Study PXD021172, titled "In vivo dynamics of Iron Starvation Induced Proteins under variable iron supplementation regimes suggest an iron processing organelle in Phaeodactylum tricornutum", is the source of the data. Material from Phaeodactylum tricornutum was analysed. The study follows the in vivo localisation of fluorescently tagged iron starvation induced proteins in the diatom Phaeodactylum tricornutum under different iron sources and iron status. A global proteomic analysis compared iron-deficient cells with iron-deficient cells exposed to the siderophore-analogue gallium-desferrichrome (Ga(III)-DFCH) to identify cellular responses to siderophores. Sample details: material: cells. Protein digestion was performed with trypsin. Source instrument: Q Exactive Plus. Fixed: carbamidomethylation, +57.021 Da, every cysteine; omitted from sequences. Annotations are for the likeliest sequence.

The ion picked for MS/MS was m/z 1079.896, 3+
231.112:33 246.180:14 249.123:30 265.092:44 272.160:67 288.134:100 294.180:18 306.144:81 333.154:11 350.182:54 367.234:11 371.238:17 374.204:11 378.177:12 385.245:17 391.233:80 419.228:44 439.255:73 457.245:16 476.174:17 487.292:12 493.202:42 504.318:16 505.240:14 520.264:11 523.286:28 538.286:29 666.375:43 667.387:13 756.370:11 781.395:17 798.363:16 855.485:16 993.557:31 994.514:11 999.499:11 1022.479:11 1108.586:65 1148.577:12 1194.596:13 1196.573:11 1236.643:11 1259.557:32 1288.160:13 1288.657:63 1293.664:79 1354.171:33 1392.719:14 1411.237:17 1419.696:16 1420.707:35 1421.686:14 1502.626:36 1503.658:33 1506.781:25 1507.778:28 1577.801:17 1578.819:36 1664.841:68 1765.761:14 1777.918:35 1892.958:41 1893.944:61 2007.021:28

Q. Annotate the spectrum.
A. {"246.180": "y2 +VK", "538.286": "y4 +YE", "666.375": "y5 +K", "993.557": "y8 +VLD", "1108.586": "y9 +D", "1236.643": "y10 +Q", "1293.664": "y11 +G", "1392.719": "y12 +V", "1506.781": "y13 +N", "1577.801": "y14 +A", "1664.841": "y15 +S", "1777.918": "y16 +I", "1892.958": "y17 +D", "1288.160": "y24^2", "249.123": "b2 +FT", "306.144": "b3 +G", "419.228": "b4 +L", "1022.479": "b10", "994.514": "y18-18^2", "231.112": "b2-18", "288.134": "b3-18", "391.233": "a4", "272.160": "internal-TGL", "385.245": "internal-TGLL", "439.255": "internal-PLLD", "1507.778": "y13+i"}

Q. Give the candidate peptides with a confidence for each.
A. FTGLLMGMGNPLLDISANVGQDVLDKYEVK
Reliability: 90%

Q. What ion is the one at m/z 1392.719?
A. What appears at m/z 1392.719 is y12, namely the last 12 residues (VGQDVLDKYEVK), charge 1+.

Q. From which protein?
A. Adenosine kinase (PHATRDRAFT_51242, B7GCE4), residues 4 to 33.

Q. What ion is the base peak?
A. m/z 288.134, ion b3-18, the first 3 residues (FTG), charge 1+ after loss of water.